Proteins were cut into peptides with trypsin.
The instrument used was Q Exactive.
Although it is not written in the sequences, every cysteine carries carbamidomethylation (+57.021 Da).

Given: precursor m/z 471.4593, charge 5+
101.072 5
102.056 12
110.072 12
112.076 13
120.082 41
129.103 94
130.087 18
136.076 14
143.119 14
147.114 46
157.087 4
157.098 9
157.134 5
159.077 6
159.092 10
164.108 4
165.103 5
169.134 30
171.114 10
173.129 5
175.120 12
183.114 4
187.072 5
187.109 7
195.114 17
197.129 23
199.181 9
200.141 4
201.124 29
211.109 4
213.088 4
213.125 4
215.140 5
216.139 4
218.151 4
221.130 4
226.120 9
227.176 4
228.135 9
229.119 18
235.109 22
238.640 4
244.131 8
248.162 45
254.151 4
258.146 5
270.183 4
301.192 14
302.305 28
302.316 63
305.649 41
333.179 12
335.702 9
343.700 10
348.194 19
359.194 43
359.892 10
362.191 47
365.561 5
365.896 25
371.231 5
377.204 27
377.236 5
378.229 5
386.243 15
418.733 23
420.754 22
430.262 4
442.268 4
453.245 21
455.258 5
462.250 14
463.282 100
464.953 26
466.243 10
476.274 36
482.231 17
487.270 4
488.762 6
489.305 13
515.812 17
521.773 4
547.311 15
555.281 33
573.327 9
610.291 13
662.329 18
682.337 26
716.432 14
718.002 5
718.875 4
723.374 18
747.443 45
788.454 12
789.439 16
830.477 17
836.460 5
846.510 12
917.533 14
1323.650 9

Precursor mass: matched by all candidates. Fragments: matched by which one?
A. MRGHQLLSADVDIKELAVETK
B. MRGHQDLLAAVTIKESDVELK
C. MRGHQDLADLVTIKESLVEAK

A, sequence MRGHQLLSADVDIKELAVETK. Matched ions (b and y): 22 for A, 4 for B and 5 for C.

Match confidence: 99%
Labelled peaks:
m/z 101.072: imm. Q
m/z 102.056: imm. E
m/z 110.072: imm. H
m/z 129.103: y1-H2O+
m/z 130.087: y1-NH3+
m/z 147.114: y1+
m/z 238.640: y4++
m/z 248.162: y2+
m/z 305.649: b5++
m/z 359.194: y3-H2O+
m/z 362.191: b6++
m/z 371.231: IKE internal
m/z 377.204: y3+
m/z 418.733: b7++
m/z 442.268: QLLS internal
m/z 453.245: b8-H2O++
m/z 462.250: b8++
m/z 476.274: y4+
m/z 482.231: b4+
m/z 488.762: b9-H2O++
m/z 515.812: y9++
m/z 547.311: y5+
m/z 555.281: b10++
m/z 573.327: y10++
m/z 610.291: b5+
m/z 662.329: b12++
m/z 718.875: b13++
m/z 723.374: b6+
m/z 789.439: y7+
m/z 836.460: b7+
m/z 917.533: y8+
m/z 1323.650: b12+